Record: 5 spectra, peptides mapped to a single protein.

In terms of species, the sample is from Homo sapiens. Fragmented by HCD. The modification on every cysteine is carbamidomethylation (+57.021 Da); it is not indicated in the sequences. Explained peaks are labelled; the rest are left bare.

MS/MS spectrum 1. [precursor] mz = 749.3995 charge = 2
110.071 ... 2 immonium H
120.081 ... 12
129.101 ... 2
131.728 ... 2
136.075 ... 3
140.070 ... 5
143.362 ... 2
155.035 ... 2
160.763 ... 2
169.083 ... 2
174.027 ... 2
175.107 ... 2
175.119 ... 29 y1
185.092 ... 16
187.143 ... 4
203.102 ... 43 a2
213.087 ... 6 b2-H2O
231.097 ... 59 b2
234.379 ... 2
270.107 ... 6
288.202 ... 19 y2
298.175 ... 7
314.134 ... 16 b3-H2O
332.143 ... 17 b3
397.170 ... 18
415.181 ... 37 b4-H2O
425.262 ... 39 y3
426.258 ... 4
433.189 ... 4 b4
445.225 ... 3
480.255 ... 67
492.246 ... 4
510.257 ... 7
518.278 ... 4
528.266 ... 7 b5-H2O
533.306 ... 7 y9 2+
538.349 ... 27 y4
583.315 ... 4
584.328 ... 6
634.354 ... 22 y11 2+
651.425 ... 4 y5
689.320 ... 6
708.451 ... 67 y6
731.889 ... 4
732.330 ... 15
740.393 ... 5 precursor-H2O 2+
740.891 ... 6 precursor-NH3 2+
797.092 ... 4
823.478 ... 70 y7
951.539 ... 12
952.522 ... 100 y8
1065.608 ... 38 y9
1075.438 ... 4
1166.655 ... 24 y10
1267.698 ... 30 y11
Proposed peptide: TETTLEN(deam)GLIHLR, almost certain

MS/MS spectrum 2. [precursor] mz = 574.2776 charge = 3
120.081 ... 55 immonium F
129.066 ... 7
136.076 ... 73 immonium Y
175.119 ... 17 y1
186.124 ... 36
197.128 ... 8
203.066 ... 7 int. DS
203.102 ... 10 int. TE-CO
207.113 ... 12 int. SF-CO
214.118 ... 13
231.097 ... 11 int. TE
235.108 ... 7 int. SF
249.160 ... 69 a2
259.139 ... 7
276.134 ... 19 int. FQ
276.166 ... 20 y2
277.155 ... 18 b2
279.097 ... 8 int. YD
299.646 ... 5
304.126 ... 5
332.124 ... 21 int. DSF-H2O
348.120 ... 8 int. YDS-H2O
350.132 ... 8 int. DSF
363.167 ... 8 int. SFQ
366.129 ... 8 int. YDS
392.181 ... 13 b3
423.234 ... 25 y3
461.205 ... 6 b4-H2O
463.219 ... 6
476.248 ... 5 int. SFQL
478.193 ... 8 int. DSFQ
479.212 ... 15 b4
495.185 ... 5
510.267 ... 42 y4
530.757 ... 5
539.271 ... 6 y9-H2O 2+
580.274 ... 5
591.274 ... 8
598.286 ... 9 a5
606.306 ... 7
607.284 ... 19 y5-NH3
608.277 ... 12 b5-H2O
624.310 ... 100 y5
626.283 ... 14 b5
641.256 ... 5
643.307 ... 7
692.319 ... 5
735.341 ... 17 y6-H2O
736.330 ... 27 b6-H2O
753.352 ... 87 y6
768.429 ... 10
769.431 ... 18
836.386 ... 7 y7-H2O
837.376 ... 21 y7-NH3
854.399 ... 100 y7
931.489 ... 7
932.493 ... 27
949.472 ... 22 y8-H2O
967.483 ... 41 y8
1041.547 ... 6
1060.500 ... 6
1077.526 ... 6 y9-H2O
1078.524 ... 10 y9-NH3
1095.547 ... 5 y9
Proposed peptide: LYDSFQLTENSFTR, almost certain

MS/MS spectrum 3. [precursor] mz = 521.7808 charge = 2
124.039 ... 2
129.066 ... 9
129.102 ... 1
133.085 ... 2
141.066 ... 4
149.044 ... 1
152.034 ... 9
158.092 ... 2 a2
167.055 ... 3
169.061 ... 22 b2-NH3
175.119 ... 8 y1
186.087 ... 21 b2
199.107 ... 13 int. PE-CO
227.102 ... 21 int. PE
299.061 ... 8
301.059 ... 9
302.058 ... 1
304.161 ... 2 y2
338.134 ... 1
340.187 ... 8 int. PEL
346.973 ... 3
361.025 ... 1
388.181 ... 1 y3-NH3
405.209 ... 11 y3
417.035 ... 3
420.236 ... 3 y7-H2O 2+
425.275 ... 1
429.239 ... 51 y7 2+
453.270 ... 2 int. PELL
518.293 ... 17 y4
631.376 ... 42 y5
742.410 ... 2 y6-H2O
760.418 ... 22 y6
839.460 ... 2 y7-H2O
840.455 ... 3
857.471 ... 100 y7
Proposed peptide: GQPELLTER, almost certain

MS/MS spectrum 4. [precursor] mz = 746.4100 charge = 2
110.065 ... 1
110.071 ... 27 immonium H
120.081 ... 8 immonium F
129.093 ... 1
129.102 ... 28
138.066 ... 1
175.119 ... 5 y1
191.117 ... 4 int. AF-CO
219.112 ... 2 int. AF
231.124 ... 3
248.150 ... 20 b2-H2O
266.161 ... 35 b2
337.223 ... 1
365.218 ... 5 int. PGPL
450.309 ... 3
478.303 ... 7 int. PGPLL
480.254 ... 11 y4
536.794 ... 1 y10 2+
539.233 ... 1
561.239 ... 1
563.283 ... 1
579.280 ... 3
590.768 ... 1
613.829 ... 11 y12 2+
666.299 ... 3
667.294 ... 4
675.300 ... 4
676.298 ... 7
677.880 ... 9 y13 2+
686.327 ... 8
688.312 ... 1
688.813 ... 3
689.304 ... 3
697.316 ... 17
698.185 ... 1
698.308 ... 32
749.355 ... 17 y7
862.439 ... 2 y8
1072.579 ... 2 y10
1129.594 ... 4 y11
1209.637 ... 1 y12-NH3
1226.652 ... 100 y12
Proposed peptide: HKPGPLLPGDSAFR, almost certain

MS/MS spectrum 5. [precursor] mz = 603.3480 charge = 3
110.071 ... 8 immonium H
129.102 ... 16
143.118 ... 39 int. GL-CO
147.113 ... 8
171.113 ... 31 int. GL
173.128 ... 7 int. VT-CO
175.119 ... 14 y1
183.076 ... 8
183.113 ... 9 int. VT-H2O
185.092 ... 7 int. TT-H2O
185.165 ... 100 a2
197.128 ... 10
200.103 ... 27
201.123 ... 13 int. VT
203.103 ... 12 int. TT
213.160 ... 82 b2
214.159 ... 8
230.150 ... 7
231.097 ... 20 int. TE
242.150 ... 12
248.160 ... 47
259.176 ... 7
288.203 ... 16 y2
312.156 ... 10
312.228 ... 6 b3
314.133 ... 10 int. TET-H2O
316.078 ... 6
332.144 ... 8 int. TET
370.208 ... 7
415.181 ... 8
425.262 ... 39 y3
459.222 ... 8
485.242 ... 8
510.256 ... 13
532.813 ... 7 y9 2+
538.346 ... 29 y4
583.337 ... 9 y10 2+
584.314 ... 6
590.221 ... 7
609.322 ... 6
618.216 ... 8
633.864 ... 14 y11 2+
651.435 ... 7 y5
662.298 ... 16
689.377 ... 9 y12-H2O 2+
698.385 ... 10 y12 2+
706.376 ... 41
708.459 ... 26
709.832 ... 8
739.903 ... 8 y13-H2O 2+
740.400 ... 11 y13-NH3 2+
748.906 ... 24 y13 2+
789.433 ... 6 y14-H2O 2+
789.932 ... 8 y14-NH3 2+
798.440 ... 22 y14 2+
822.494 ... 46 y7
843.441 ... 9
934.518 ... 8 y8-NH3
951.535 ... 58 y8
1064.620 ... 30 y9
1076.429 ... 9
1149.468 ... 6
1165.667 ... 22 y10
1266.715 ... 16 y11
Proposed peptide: VLVTETTLENGLIHLR, almost certain

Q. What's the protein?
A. DNA polymerase subunit gamma-2 (POLG2, Q9UHN1).

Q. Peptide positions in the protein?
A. GQPELLTER (28-36), HKPGPLLPGDSAFR (133-146), LYDSFQLTENSFTR (350-363), VLVTETTLENGLIHLR (441-456), TETTLENGLIHLR (444-456).

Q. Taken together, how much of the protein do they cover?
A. They cover 53 of 485 residues (11%).